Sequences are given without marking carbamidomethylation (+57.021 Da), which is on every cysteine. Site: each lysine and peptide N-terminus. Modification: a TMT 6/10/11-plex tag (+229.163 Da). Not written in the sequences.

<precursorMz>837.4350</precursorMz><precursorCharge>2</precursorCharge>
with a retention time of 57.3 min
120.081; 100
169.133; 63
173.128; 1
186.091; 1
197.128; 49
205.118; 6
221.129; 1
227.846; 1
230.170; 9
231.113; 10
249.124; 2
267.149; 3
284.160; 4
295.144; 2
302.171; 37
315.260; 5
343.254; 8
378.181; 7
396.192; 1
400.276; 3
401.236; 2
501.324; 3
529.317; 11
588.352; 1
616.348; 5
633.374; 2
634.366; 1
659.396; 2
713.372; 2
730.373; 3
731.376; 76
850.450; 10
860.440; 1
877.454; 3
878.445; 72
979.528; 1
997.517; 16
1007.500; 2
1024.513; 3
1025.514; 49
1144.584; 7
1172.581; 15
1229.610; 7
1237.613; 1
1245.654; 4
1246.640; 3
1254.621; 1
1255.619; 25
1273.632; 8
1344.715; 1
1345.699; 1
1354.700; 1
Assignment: IGESDFFFTVPVS, probability 99%
Calculated mass: 1672.8551 Da
Mass error: +0.2 ppm
Species: Homo sapiens
Termini: one end was not made by the enzyme
Residues whose order the peaks leave open: V12-S13
What each peak is:
- y2, 205.118
- y3, 302.171
- y4, 401.236
- b1, 343.254
- b2, 400.276
- b3, 529.317
- b4, 616.348
- b5, 731.376
- b6, 878.445
- b7, 1025.514
- b8, 1172.581
- b9, 1273.632
- y3-H2O, 284.160
- b5-H2O, 713.372
- b6-H2O, 860.440
- b7-H2O, 1007.500
- b9-H2O, 1255.619
- a1, 315.260
- a3, 501.324
- a4, 588.352
- a6, 850.450
- a7, 997.517
- a8, 1144.584
- VP-CO internal, 169.133
- VP internal, 197.128
- FT-CO internal, 221.129
- FT-H2O internal, 231.113
- FT internal, 249.124
- FF-CO internal, 267.149
- FF internal, 295.144
- FFT-H2O internal, 378.181
- FFT internal, 396.192
- imm F, 120.081
- whole tag, 230.170

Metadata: Sample: Homo sapiens. Conditions of this sample: material: vitreous humor. Proteins were digested with trypsin. Precursors were fragmented using HCD; instrument: Orbitrap Exploris 480.